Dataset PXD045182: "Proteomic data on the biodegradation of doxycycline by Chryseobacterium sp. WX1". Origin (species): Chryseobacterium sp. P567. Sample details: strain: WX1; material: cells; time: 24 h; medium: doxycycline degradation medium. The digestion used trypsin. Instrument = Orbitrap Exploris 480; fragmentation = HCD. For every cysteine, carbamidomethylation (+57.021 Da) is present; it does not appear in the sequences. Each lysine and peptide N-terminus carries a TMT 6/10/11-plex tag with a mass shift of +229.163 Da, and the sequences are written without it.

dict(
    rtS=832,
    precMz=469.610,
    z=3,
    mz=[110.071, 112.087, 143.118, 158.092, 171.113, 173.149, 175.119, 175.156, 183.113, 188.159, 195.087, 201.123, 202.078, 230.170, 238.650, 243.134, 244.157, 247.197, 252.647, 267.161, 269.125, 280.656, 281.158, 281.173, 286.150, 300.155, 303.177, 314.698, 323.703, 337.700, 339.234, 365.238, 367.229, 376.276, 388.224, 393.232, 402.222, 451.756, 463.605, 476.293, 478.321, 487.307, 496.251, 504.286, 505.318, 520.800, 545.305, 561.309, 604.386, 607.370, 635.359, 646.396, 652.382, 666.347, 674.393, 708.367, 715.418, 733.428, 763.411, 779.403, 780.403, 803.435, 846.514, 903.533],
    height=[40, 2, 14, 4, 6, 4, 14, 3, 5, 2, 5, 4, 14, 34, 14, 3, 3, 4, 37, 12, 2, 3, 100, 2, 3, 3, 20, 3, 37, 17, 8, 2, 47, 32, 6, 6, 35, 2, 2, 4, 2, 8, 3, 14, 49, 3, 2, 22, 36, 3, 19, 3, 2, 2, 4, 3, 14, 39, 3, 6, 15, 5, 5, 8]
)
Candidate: HHGIEVEK, probability 0.99
Elemental formula: C57[13C]8H105N15[15N]2O17
Explained intensity: 73%
Precursor neutral mass: 1405.808 Da
Identified fragments:
imm(H): 110.071
internal GI-28: 143.118
internal GI: 171.113
internal HG: 195.087
tag ion: 230.170
internal IE: 243.134
y2-18(2+): 244.157
b2(2+): 252.647
b3(2+): 281.158
internal GIE: 300.155
b4(2+): 337.700
a1: 339.234
b1: 367.229
y1: 376.276
b5(2+): 402.222
b6(2+): 451.756
prec-18(3+): 463.605
a2: 476.293
y2-18: 487.307
b2: 504.286
y2: 505.318
y7(2+): 520.800
b3: 561.309
y3: 604.386
a4: 646.396
b4: 674.393
y4-18: 715.418
y4: 733.428
b5: 803.435
y5: 846.514
y6: 903.533